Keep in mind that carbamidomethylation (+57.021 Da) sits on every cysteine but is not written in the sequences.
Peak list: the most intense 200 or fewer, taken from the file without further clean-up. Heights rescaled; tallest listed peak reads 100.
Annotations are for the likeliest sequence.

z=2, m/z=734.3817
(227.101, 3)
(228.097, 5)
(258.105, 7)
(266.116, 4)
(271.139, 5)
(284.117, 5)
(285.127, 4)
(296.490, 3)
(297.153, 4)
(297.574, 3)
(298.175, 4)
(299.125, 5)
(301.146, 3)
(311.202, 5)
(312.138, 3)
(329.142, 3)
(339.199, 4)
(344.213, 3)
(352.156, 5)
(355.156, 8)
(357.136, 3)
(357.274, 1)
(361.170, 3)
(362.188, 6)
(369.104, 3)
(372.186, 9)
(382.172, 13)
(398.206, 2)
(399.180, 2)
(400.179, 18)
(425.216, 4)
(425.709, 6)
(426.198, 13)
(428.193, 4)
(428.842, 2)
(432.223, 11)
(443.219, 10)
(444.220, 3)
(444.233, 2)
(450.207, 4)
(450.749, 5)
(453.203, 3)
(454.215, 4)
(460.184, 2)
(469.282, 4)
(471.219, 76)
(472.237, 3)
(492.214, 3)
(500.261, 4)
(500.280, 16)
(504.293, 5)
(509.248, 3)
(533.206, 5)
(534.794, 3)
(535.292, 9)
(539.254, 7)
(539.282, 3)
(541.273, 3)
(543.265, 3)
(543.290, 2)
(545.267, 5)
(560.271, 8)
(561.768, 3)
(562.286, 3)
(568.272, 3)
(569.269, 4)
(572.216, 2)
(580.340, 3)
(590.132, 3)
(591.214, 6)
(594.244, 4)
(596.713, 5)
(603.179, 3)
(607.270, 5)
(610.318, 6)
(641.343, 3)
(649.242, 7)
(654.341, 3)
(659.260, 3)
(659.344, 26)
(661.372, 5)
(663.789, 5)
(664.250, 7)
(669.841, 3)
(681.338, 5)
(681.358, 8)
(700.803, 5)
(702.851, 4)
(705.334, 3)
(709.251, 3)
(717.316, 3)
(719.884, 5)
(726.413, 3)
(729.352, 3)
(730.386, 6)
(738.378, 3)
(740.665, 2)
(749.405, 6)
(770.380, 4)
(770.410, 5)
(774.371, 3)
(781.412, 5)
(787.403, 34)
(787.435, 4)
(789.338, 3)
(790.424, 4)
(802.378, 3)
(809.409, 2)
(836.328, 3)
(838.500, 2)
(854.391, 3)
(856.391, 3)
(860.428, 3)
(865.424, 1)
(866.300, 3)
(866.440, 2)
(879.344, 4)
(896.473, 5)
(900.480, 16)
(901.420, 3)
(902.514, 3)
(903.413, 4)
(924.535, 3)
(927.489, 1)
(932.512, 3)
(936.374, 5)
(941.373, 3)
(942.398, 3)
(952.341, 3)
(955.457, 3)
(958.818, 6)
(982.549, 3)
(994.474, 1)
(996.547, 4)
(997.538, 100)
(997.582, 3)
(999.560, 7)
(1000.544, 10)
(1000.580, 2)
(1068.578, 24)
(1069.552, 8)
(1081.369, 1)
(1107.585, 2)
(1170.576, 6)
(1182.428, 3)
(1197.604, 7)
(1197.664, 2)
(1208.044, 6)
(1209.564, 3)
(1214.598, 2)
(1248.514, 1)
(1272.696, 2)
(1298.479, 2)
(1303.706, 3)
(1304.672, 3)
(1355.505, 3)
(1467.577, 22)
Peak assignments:
997.538	y10
471.219	b6
787.403	y8
659.344	y6
1068.578	y11
400.179	b5
900.480	y9
382.172	b5-H2O
432.223	y4
372.186	a5
560.271	y5
681.358	b8
1197.604	y12
730.386	y7
271.139	b4
450.749	y9++
770.380	y8-NH3
339.199	int(APIG)
329.142	int(AGAE)
534.794	y11++
654.341	y14-H2O++
568.272	b7
738.378	b9
453.203	b6-H2O
641.343	y6-H2O
809.409	b10
1107.585	b13
Hits:
- AAGAEAPIGAVQAGER - very strong
Mods: none
Formula: C61H102N20O22
Matched intensity: 43%
Backbone bonds with an ion: 10 of 15
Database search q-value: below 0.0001
Organism: Caulobacter vibrioides
Order not shown by the fragments: A1-A4, G14-R16

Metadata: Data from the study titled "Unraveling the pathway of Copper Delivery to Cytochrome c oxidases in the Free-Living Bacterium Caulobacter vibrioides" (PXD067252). The material is from Caulobacter vibrioides NA1000. Recorded for this sample: strain: NA1000; material: whole cells. Protease: trypsin. The data come from timsTOF Pro.